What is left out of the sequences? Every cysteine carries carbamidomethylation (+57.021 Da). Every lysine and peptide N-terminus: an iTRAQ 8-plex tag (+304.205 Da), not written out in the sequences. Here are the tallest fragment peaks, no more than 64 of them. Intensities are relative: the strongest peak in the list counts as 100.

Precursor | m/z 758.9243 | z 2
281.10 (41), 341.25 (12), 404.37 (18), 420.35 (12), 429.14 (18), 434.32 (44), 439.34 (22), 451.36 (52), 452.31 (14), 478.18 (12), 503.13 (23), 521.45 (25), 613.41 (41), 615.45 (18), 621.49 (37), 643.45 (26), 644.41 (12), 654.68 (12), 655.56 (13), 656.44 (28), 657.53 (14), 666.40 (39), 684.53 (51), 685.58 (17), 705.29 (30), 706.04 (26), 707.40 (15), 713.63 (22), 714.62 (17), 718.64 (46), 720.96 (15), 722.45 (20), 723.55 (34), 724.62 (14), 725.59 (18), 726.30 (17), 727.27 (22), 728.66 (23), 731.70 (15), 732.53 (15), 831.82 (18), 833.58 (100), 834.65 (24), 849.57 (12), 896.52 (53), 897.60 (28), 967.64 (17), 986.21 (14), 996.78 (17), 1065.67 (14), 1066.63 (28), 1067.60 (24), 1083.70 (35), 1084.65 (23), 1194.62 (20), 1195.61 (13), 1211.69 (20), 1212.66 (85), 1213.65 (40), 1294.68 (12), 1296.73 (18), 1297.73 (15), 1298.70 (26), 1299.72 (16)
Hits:
* ESYPDAVK 98%
Mass error: -3.5 ppm; Share of listed intensity explained: 41%; Bonds covered: 6 of 7; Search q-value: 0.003; Source protein: Non-structural maintenance of chromosomes element 1 homolog (Nsmce1, Q499U6); Observed mass: 1515.834 Da; Order taken from the database: P4-D5
Fragment assignments: 434.32 b1; 451.36 y1; 452.31 y1 iso1; 521.45 b2; 621.49 y3; 656.44 a3; 666.40 b3-H2O; 684.53 b3; 685.58 b3 iso1; 833.58 y5; 834.65 y5 iso1; 896.52 b5; 897.60 b5 iso1; 967.64 b6; 996.78 y6; 1065.67 y7-H2O; 1066.63 b7; 1067.60 b7 iso1; 1083.70 y7; 1084.65 y7 iso1

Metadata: This sample is of Rattus rattus origin. Sample conditions: material: INS-1E insulinoma cells; strain: INS-1E. Digestion was done with trypsin. Fragmentation by CID; spectra measured on LTQ Orbitrap Velos. Fragments were measured at unit resolution, so match them within 0.5 m/z.